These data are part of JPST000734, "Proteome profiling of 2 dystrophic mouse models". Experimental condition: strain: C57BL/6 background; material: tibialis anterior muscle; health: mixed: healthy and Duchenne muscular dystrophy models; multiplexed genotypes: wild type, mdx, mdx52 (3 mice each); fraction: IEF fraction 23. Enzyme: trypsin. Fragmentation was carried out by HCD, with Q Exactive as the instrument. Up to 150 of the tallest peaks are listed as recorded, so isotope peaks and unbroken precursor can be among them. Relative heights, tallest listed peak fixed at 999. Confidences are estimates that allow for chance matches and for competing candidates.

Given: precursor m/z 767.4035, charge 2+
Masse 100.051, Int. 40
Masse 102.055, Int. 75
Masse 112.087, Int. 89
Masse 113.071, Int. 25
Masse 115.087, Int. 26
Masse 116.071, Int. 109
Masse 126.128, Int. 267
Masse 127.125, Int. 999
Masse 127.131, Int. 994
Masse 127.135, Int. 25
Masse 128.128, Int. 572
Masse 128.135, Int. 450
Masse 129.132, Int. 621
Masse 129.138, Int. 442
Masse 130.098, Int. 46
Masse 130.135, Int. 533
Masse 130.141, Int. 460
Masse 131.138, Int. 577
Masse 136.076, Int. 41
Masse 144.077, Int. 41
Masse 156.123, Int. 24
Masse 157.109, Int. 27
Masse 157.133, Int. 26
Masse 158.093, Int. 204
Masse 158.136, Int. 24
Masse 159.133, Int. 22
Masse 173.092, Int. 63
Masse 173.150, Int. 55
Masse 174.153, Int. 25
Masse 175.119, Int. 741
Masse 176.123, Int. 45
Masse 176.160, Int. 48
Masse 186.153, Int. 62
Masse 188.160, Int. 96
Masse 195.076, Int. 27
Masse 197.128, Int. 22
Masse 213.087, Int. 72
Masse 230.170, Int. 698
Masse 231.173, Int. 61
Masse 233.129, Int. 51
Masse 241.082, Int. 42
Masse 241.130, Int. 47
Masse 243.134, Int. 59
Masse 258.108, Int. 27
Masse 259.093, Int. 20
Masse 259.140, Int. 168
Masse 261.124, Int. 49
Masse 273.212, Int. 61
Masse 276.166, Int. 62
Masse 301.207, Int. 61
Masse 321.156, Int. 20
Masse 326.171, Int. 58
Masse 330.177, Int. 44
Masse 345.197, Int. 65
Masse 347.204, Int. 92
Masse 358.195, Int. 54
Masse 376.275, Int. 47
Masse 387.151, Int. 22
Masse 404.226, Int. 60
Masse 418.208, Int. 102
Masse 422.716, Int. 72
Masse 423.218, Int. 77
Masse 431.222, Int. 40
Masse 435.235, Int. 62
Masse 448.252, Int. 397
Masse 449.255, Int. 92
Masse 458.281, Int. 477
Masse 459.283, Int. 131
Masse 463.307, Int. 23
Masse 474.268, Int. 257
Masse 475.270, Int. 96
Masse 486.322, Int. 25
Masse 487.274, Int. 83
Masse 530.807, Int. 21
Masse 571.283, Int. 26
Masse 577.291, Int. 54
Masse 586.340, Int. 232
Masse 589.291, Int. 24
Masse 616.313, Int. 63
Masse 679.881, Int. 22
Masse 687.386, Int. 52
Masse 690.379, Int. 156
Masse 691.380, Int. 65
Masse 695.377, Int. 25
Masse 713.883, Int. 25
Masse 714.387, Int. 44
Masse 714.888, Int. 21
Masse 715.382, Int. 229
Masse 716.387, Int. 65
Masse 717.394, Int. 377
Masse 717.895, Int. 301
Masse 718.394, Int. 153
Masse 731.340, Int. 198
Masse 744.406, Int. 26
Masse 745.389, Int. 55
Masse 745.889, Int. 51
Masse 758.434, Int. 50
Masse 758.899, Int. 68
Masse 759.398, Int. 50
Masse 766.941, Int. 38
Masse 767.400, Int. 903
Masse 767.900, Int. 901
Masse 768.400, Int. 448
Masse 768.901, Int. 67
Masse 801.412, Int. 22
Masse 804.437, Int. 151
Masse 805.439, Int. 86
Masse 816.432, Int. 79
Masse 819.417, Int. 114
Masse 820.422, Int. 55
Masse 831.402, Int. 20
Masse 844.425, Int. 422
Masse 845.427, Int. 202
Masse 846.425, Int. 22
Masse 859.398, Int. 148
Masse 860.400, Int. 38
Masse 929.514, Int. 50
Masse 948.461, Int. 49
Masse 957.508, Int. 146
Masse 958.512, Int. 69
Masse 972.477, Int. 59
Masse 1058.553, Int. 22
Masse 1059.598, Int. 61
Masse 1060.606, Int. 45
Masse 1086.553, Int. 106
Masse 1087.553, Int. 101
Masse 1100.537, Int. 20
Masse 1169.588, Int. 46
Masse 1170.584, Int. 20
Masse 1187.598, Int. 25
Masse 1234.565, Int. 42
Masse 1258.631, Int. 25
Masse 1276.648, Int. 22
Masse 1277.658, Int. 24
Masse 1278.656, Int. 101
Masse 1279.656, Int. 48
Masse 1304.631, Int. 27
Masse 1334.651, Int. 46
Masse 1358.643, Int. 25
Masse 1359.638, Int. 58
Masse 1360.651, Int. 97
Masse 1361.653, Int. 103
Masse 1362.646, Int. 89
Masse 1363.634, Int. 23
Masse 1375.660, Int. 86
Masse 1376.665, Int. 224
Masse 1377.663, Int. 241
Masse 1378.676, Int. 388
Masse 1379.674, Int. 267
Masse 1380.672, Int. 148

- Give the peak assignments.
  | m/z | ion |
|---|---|
| 175.119 | y_1 +R |
| 276.166 | y_2 +T |
| 347.204 | y_3 +A |
| 448.252 | y_4 +T |
| 577.291 | y_5 +E |
| 690.379 | y_6 +L |
| 819.417 | y_7 +E |
| 948.461 | y_8 +E |
| 458.281 | b_1 +[TMT6plex]-K[Succinyl] |
| 586.340 | b_2 +Q |
| 715.382 | b_3 +E |
| 844.425 | b_4 +E |
| 957.508 | b_5 +L |
| 1086.553 | b_6 +E |
| 1187.598 | b_7 +T |
| 1258.631 | b_8 +A |
| 157.109 | y_1-H2O |
| 158.093 | y_1-NH3 |
| 259.140 | y_2-NH3 |
| 330.177 | y_3-NH3 |
| 431.222 | y_4-NH3 |
| 801.412 | y_7-H2O |
| 1169.588 | b_7-H2O |
| 687.386 | a_3 |
| 816.432 | a_4 |
| 929.514 | a_5 |
| 1058.553 | a_6 |
| 767.400 | precursor(2+) |
| 387.151 | internal QEE |
| 102.055 | immonium E |
| 112.087 | immonium R-NH3 |
| 230.170 | tag ion |
| 126.128 | reporter ion |
| 127.125 | reporter ion |
| 127.131 | reporter ion |
| 127.135 | reporter ion |
| 128.128 | reporter ion |
| 128.135 | reporter ion |
| 129.132 | reporter ion |
| 129.138 | reporter ion |
| 130.135 | reporter ion |
| 130.141 | reporter ion |
| 131.138 | reporter ion |
| 176.123 | y_1 isotope |
| 231.173 | tag ion isotope |
| 449.255 | y_4 isotope |
| 459.283 | b_1 isotope |
| 691.380 | y_6 isotope |
| 716.387 | b_3 isotope |
| 767.900 | precursor(2+) isotope |
| 768.400 | precursor(2+) 2nd isotope |
| 768.901 | precursor(2+) 3rd isotope |
| 820.422 | y_7 isotope |
| 845.427 | b_4 isotope |
| 846.425 | b_4 2nd isotope |
| 958.512 | b_5 isotope |
| 1087.553 | b_6 isotope |
| 1170.584 | b_7-H2O isotope |

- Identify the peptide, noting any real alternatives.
  [TMT6plex]-K[Succinyl]QEELETATR 0.90

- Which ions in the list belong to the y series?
  y1, y2, y3, y4, y5, y6, y7 and y8.

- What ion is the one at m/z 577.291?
  Ion y_5 is the peak at m/z 577.291: the last 5 residues (ETATR), charge 1+.